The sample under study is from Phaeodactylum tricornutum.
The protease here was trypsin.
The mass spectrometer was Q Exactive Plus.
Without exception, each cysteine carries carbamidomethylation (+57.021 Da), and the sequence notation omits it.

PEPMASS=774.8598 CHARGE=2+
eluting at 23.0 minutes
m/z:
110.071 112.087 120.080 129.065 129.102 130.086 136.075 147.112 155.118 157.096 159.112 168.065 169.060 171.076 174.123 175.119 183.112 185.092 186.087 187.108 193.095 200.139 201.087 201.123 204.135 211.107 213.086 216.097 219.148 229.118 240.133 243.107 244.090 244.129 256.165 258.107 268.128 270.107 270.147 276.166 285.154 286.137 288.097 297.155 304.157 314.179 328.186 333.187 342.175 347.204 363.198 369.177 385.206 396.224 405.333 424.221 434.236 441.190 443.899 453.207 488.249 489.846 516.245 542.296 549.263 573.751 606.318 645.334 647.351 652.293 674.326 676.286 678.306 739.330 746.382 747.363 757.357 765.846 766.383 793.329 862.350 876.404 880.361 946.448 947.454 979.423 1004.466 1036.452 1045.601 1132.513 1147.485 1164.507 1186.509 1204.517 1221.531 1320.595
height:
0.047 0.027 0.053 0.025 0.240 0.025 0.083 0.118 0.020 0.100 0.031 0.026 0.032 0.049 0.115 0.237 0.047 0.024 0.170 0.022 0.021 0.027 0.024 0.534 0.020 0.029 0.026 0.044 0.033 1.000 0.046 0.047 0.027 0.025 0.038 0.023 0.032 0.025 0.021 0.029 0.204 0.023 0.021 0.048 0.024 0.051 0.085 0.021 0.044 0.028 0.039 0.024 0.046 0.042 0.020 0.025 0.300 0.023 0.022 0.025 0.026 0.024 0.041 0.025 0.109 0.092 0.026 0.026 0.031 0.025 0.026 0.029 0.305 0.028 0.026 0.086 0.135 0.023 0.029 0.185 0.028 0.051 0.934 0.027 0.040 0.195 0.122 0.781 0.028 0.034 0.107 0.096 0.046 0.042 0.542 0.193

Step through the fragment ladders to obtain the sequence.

For the precursor at m/z 774.8598 in charge state 2+, the neutral mass is 1547.705 Da.

The y ladder begins at 19.018 (water plus a proton) and is read from the C-terminus:
y1 175.119: +156.101 = R
y2 276.166: +101.047 = T
y3 363.198: +87.032 = S
y4 434.236: +71.038 = A
y5 549.263: +115.027 = D
y6 678.306: +129.043 = E
y7 793.329: +115.023 = D
y8 880.361: +87.032 = S
y9 979.423: +99.062 = V
y10 1036.452: +57.029 = G
y11 1164.507: +128.055 = Q
y12 1221.531: +57.024 = G
y13 1320.595: +99.064 = V
Gap from the last y ion to MH+: 228.12 = a gap (could be D + L/I, or E + V, in either order)

For the b series, read from the N-terminus and start from a proton (1.007):
b2 229.118: +228.111 = a gap (could be D + L/I, or E + V, or M + P, in either order)
b3 328.186: +99.068 = V
b4 385.206: +57.020 = G
b? 1186.509: +801.303 = an unread stretch
End of the b ladder to MH+ - H2O: 344.19 = an unread stretch

These steps get as far as {228.111}VGQGVSDEDASTR, leaving the gaps open.

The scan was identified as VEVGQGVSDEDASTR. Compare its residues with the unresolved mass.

The gap of 228.111 is VE, calculated 228.111.
Its calculated mass is 1547.706 Da, and the precursor gives 1547.705.

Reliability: 99%
Ions assigned:
imm. R-NH3	112.087
int. VG-CO	129.102
int. VG	157.096
int. VS-CO	159.112
y1	175.119
int. GQ	186.087
int. VS	187.108
a2	201.123
b2-H2O	211.107
b2	229.118
int. GQG	243.107
int. GVS	244.129
int. EVG-H2O	268.128
y2	276.166
int. VGQ	285.154
int. EVG	286.137
b3	328.186
int. VGQG	342.175
y3	363.198
b4	385.206
y4	434.236
y5	549.263
y11-H2O 2+	573.751
y13-NH3 2+	652.293
y6	678.306
precursor-H2O 2+	765.846
y7	793.329
y8-H2O	862.350
y8	880.361
y9	979.423
y10	1036.452
y11-NH3	1147.485
y11	1164.507
b12	1186.509
y12-NH3	1204.517
y12	1221.531
y13	1320.595